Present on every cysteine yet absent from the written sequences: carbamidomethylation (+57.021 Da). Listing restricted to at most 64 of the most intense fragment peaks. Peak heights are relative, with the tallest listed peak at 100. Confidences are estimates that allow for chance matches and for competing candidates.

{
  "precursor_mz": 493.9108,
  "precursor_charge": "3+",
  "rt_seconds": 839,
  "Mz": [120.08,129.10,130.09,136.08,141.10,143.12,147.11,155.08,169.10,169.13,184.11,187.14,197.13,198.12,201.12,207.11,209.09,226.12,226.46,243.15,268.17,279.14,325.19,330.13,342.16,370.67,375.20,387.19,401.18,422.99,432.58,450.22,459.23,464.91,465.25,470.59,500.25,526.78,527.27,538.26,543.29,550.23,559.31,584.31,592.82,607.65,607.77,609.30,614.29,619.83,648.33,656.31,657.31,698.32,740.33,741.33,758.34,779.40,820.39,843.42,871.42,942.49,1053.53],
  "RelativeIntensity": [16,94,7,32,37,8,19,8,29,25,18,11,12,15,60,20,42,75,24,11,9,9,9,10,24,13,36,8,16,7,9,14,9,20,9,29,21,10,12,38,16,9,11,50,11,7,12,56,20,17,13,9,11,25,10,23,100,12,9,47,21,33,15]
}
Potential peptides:
1. REDVNSGLAYGGNK [confident, 99%]
Elemental formula: C61H98N20O23
Explained intensity: 39%
Bonds covered: 9 of 13
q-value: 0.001
Interpreted peaks: y1-H2O at 129.10, y1-NH3 at 130.09, imm Y at 136.08, y1 at 147.11, y2-H2O at 243.15, b6-H2O++ at 342.16, b7-H2O++ at 370.67, y4 at 375.20, b3 at 401.18, b4 at 500.25, y5 at 538.26, y6 at 609.30, b5 at 614.29, b7-H2O at 740.33, b7-NH3 at 741.33, b7 at 758.34, y8 at 779.40, b8 at 871.42

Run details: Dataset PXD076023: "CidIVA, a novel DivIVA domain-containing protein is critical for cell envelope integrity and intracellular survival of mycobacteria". Conditions of this sample: organism: Mycobacterium smegmatis; material: cell lysate immunoprecipitate; treatment: anti-FLAG pull-down; time: 12 h growth. Proteins were proteolysed with trypsin. For these measurements the instrument was orbitrap and fragmentation was done by HCD.